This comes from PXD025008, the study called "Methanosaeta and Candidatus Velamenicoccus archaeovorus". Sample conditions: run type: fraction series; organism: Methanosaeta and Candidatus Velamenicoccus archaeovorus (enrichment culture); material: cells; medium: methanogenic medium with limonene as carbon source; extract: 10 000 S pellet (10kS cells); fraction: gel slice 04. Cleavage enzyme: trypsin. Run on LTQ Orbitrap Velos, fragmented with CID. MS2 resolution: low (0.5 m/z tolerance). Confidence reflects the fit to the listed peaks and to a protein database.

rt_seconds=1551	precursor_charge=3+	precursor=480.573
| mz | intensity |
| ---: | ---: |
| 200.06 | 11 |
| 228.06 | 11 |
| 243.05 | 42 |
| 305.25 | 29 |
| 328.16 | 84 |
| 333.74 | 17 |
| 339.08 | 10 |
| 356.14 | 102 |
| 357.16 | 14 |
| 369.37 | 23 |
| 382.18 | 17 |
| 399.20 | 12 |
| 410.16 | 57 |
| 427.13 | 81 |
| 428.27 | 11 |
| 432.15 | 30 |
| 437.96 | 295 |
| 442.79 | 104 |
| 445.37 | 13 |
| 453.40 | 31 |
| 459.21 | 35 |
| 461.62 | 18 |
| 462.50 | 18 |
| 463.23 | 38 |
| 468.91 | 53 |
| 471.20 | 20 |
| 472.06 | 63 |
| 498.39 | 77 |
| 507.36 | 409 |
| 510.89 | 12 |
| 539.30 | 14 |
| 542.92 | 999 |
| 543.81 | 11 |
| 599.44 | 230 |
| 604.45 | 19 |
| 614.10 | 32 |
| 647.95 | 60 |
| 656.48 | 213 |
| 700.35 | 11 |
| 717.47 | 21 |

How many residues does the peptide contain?
14 residues.

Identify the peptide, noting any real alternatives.
- GANLAEM(ox)AGHPSLR (confidence 99%)

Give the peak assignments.
mz,ion
243.05,b3
305.25,y5^2
328.16,a4
356.14,b4
357.16,b4 iso1
369.37,y7^2
410.16,b5-17
427.13,b5
428.27,b5 iso1
437.96,y12^3
442.79,y8^2
472.06,y4
507.36,y9^2
542.92,y10^2
599.44,y11^2
656.48,y12^2

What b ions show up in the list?
b3, b4 and b5.

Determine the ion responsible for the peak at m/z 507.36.
Assignment for m/z 507.36: y9^2, i.e. the last 9 residues (EMAGHPSLR), charge 2+.

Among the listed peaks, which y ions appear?
y4, y5, y7, y8, y9, y10, y11 and y12.